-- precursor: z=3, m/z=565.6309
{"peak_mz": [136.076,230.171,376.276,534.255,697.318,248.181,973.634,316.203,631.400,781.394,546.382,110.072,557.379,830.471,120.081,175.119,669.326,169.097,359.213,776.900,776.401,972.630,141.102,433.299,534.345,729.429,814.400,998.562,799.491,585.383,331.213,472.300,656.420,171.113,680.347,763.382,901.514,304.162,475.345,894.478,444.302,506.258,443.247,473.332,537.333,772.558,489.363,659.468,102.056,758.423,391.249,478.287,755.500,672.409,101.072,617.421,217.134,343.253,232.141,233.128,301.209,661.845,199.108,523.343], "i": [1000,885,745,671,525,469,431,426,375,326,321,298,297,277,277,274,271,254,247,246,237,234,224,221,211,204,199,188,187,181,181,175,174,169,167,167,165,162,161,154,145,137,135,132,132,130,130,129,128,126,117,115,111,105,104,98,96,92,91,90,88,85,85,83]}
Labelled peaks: 175.119 = y1 +R; 232.141 = y2 +G; 331.213 = y3 +V; 557.379 = y5 +LL; 672.409 = y6 +D; 729.429 = y7 +G; 830.471 = y8 +T; 901.514 = y9 +A; 998.562 = y10 +P; 534.255 = b3 +(tmt)-GSC(cam); 697.318 = b4 +Y; 506.258 = a3; 669.326 = a4; 136.076 = imm(Y); 230.171 = cleaved tag
Ranked matches:
* (tmt)-GSC(cam)YPATGDLLVGR - firm
Modifications: a TMT 6/10/11-plex tag on the N-terminus and carbamidomethylation on C3 | Error: +2.8 ppm | Cleavages seen: 10 of 13 | Species: Rattus norvegicus | Observed mass: 1693.871 Da | Residues whose order the peaks leave open: G1-C3

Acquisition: The sample was obtained from Rattus norvegicus. Adenohypophysis lysed in 8 M urea, reduced, alkylated, trypsin digested, TMT labelled, high-pH reverse-phase fractionated, IMAC phosphopeptide enrichment; EASY-nLC 1200 nanoLC coupled to Q Exactive HF-X, DDA, MaxQuant. The enzyme used for digestion was trypsin. The fragmentation method was HCD.